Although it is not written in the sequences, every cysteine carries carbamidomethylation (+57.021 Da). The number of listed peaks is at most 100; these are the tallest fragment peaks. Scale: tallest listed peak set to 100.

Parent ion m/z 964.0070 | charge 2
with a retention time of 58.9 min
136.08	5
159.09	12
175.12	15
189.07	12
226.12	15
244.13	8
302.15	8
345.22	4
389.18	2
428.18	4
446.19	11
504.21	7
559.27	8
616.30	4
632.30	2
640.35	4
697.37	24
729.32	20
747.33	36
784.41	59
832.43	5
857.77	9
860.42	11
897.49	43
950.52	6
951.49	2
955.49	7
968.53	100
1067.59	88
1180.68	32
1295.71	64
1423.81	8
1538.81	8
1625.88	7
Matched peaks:
175.12	y_1
345.22	y_3
640.35	y_6
697.37	y_7
784.41	y_8
897.49	y_9
968.53	y_10
1067.59	y_11
1180.68	y_12
1295.71	y_13
1423.81	y_14
1538.81	y_15
1625.88	y_16
189.07	b_2
302.15	b_3
389.18	b_4
504.21	b_5
632.30	b_6
747.33	b_7
860.42	b_8
950.52	y_10-H2O
951.49	y_10-NH3
729.32	b_7-H2O
832.43	a_8
955.49	prec-NH3^2+
244.13	int. DK
446.19	int. SDKD
Likeliest peptide: MGLSDKDIVALSGGHTLGR
Confidence in the match: 99%
Modifications: none
Calculated monoisotopic mass: 1925.9993 Da
Precursor mass error: +0.1 ppm
Intensity explained: 91%
Bond coverage: 14 of 18
Observed mass: 1925.999 Da
Stretches of unproven order: M1-G2, G14-T16, L17-G18

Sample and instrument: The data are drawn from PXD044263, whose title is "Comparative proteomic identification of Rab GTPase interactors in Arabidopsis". The sample was obtained from Arabidopsis thaliana. Experimental condition: strain: Col-0; material: roots; treatment: naphthyl acetic acid; dose: 5 µM; time: 3 days after treatment (17 days growth); medium: 0.3x Murashige and Skoog, 1% sucrose, liquid; extract: anti-GFP co-immunoprecipitation of crosslinked microsomes. Cleaved with trypsin. Analysis was carried out on Q Exactive.